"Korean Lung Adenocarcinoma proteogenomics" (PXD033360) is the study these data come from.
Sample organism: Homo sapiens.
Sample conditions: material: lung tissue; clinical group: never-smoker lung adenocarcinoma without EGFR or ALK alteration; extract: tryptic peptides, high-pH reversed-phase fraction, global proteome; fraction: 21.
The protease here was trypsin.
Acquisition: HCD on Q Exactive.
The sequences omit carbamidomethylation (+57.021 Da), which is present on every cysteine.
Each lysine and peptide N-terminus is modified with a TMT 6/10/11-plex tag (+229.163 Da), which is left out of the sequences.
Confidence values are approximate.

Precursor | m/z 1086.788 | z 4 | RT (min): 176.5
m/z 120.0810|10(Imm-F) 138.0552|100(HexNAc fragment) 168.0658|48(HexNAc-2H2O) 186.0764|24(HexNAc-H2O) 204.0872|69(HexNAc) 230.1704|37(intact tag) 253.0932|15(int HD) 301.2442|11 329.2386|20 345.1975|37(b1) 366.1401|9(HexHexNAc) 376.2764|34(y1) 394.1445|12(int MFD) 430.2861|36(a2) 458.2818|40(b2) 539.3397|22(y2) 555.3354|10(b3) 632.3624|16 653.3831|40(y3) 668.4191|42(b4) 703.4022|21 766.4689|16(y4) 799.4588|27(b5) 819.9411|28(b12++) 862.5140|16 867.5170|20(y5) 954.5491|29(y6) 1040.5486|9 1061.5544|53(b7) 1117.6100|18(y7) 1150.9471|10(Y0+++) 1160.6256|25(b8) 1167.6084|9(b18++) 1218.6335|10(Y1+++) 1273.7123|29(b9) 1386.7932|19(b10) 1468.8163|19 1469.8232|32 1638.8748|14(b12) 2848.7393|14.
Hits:
- DLPIMFDVLIHDPSHFLN[+892.3172]YSTINYK as its M+1 isotope (strong, 90%)
Formula: C190[13C]8H302N36[15N]2O68S | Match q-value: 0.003 | Protein: Transmembrane glycoprotein NMB (GPNMB, Q14956) | Order not shown by the fragments: F6-D7, H11-D12, P13-N18